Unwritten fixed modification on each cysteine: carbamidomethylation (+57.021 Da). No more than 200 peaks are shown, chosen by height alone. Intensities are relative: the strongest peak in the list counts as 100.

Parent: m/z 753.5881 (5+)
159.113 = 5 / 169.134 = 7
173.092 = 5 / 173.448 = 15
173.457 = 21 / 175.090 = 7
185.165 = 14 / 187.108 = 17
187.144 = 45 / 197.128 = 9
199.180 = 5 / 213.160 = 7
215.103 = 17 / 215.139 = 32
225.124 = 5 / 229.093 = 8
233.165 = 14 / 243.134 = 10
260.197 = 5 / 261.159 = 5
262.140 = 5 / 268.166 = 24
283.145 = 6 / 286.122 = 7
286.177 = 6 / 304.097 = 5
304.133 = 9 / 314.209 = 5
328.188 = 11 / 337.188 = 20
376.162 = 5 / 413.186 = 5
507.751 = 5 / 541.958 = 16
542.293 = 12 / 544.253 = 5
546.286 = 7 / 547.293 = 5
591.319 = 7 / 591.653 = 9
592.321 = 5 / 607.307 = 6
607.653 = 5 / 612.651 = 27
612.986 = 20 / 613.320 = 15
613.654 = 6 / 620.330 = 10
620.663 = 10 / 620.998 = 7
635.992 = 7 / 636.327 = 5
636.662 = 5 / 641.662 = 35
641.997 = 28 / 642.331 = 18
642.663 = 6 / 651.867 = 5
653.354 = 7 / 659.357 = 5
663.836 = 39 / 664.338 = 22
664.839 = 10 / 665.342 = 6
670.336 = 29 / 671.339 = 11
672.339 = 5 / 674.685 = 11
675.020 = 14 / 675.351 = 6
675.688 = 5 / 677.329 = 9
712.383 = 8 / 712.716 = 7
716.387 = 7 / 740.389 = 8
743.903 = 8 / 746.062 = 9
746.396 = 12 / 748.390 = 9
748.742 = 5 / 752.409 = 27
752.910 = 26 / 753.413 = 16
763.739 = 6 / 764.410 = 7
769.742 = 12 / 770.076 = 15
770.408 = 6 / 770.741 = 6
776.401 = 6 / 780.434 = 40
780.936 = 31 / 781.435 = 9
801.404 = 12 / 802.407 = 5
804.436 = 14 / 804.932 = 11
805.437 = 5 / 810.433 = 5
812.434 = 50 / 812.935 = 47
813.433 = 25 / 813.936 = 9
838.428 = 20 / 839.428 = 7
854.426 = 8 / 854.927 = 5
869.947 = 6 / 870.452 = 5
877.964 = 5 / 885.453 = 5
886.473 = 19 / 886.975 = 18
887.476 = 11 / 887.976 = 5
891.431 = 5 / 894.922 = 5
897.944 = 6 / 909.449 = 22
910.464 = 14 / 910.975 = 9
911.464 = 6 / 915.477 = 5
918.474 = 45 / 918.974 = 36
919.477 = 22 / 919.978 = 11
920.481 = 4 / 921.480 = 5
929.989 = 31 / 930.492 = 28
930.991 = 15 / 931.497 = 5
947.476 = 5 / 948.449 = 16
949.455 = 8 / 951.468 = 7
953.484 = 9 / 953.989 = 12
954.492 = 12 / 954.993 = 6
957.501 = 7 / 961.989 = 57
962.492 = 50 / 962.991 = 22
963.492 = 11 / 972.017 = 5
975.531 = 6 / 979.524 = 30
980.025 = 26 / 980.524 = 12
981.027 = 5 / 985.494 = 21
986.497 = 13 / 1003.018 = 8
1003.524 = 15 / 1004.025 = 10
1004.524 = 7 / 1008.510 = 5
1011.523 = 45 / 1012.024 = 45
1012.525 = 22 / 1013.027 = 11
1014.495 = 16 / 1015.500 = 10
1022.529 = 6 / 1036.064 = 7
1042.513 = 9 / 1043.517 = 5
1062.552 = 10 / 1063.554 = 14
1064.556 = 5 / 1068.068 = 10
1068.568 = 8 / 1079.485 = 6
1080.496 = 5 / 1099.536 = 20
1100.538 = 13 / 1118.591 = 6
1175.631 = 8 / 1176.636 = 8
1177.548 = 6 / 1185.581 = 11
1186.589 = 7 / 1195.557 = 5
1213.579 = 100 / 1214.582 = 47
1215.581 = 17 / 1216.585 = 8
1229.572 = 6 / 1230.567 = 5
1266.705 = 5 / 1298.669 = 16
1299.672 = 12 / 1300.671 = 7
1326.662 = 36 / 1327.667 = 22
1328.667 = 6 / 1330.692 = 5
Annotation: 159.113: VS-CO internal, 173.092: AT internal, 185.165: IV-CO internal, 187.108: VS internal, 187.144: TI-CO internal, 197.128: a2, 213.160: IV internal, 215.139: TI internal, 225.124: b2, 229.093: GGN internal, 268.166: ATI-H2O internal, 286.122: MAT-H2O internal, 286.177: ATI internal, 304.133: MAT internal, 314.209: TIV internal, 376.162: FGGN internal, 413.186: b4, 541.958: y14^3, 542.293: y14^3 M+1, 544.253: PAFGGN internal, 612.651: y16^3, 612.986: y16^3 M+1, 613.320: y16^3 M+2, 613.654: y16^3 M+3, 641.662: y17^3, 641.997: y17^3 M+1, 642.331: y17^3 M+2, 642.663: y17^3 M+3, 663.836: b13^2, 664.338: b13^2 M+1, 664.839: b13^2 M+2, 665.342: b13^2 M+3, 670.336: b6, 671.339: b6 M+1, 672.339: b6 M+2, 674.685: y18^3, 675.020: y18^3 M+1, 675.351: y18^3 M+2, 675.688: y18^3 M+3, 712.383: y19^3, 712.716: y19^3 M+1, 743.903: y13^2, 746.062: y20^3, 746.396: y20^3 M+1, 769.742: y21^3, 770.076: y21^3 M+1, 770.408: y21^3 M+2, 770.741: y21^3 M+3, 780.434: y14-CH4SO^2, 780.936: y14-CH4SO^2 M+1, 781.435: y14-CH4SO^2 M+2, 810.433: a8, 812.434: y14^2, 812.935: y14^2 M+1, 813.433: y14^2 M+2, 813.936: y14^2 M+3, 838.428: b8, 839.428: b8 M+1, 869.947: y15^2, 870.452: y15^2 M+1, 886.473: y16-CH4SO^2, 886.975: y16-CH4SO^2 M+1, 887.476: y16-CH4SO^2 M+2, 887.976: y16-CH4SO^2 M+3, 918.474: y16^2, 918.974: y16^2 M+1, 919.477: y16^2 M+2, 919.978: y16^2 M+3, 921.480: b18^2, 929.989: y17-CH4SO^2, 930.492: y17-CH4SO^2 M+1, 930.991: y17-CH4SO^2 M+2, 931.497: y17-CH4SO^2 M+3, 953.484: y17-NH3^2, 953.989: y17-NH3^2 M+1, 954.492: y17-NH3^2 M+2, 954.993: y17-NH3^2 M+3, 957.501: a9, 961.989: y17^2, 962.492: y17^2 M+1, 962.991: y17^2 M+2, 963.492: y17^2 M+3, 979.524: y18-CH4SO^2, 980.025: y18-CH4SO^2 M+1, 980.524: y18-CH4SO^2 M+2, 981.027: y18-CH4SO^2 M+3, 985.494: b9, 986.497: b9 M+1, 1003.018: y18-NH3^2, 1003.524: y18-NH3^2 M+1, 1004.025: y18-NH3^2 M+2, 1004.524: y18-NH3^2 M+3, 1011.523: y18^2, 1012.024: y18^2 M+1, 1012.525: y18^2 M+2, 1013.027: y18^2 M+3, 1036.064: y19-CH4SO^2, 1042.513: b10, 1043.517: b10 M+1, 1068.068: y19^2, 1068.568: y19^2 M+1, 1099.536: b11, 1100.538: b11 M+1, 1118.591: y20^2, 1185.581: a12, 1186.589: a12 M+1, 1213.579: b12, 1214.582: b12 M+1, 1215.581: b12 M+2, 1216.585: b12 M+3, 1266.705: y12-CH4SO, 1298.669: a13, 1299.672: a13 M+1, 1300.671: a13 M+2, 1326.662: b13, 1327.667: b13 M+1, 1328.667: b13 M+2, 1330.692: y12
Plausible peptides:
  (pyro)-QLGMTRPAFGGNLMATIVSPDHRPQMATVRPGVM(ox)K (60%)
  (pyro)-QLGMTRPAFGGNLMATIVSPDHRPQM(ox)ATVRPGVMK (40%)
Localization is not certain.
Measured neutral mass: 3762.904 Da

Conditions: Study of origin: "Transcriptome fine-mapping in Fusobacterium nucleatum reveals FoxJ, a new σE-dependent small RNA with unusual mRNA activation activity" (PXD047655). The sample was taken from Fusobacterium nucleatum subsp. nucleatum ATCC 23726. Experimental condition: strain: ATCC 23726; material: cells; genome: NZ_CP028109.1. Digestion was done with trypsin. Instrument used: Orbitrap Fusion. Fragmentation used: HCD.